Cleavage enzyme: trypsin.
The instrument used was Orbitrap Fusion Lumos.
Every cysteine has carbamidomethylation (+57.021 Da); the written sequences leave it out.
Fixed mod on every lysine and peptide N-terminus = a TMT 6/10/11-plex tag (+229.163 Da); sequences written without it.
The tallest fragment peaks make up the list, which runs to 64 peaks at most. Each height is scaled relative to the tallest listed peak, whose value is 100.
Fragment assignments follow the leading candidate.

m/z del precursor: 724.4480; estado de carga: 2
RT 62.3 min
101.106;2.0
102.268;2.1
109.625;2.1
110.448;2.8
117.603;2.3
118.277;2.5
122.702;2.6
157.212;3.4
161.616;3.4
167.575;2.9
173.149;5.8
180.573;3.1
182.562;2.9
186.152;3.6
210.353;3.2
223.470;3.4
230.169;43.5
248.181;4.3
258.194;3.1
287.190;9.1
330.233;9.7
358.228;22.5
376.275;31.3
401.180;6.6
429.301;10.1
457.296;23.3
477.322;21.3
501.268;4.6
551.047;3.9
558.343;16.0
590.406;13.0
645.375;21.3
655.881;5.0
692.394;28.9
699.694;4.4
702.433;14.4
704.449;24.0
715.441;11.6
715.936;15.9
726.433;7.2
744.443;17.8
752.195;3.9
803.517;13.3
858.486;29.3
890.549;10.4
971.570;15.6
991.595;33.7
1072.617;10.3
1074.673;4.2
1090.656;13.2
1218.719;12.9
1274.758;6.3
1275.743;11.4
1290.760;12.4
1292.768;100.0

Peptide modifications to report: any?
No, none.

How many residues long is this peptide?
Residues: 10.

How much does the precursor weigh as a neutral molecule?
Evaluating 2 × (m/z − 1.00728) gives 1446.881 Da.

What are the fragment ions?
376.275 y1, 477.322 y2, 590.406 y3, 704.449 y4, 803.517 y5, 890.549 y6, 991.595 y7, 1090.656 y8, 287.190 b1, 358.228 b2, 457.296 b3, 558.343 b4, 645.375 b5, 744.443 b6, 858.486 b7, 971.570 b8, 1072.617 b9, 726.433 b6-H2O, 330.233 a2, 429.301 a3, 715.441 parent-H2O²⁺, 715.936 parent-NH3²⁺, 230.169 intact tag

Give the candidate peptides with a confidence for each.
1) GAVTSVNLTK (firm, 99%)

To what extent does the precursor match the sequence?
Since the calculated m/z is 724.4479, the error works out to +0.2 ppm.